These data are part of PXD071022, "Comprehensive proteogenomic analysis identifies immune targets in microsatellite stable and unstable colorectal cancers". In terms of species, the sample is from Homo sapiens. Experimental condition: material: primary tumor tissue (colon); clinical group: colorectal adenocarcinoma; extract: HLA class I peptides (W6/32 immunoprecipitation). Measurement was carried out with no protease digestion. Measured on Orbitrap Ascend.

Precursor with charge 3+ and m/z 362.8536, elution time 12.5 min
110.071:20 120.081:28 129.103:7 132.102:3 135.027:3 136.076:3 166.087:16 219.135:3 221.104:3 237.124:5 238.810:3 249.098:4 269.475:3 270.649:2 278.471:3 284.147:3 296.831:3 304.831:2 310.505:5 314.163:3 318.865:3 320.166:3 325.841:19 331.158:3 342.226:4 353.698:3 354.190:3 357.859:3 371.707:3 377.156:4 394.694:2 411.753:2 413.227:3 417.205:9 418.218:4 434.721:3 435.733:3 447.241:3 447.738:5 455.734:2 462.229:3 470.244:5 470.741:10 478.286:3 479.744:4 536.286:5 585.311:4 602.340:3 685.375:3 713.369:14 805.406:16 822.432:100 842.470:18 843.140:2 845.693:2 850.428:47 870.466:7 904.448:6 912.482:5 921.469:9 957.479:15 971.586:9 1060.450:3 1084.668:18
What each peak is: 166.087 y1+ +F, 237.124 y2+ +A, 342.226 b3+ +RKG, 585.311 b5+ +NE, 713.369 b6+ +Q, 850.428 b7+ +H, 921.469 b8+ +A, 417.205 b7-NH3++, 904.448 b8-NH3+, 685.375 a6+, 822.432 a7+, 110.071 imm. H, 120.081 imm. F
Likeliest peptide: RKGNEQHAF
Confidence in the match: 98%
Mods: none | Chemical formula: C46H71N17O14 | Precursor mass error: +2.1 ppm | Cleavages seen: 5 of 8 | Residues the ladder does not order: R1-G3, N4-E5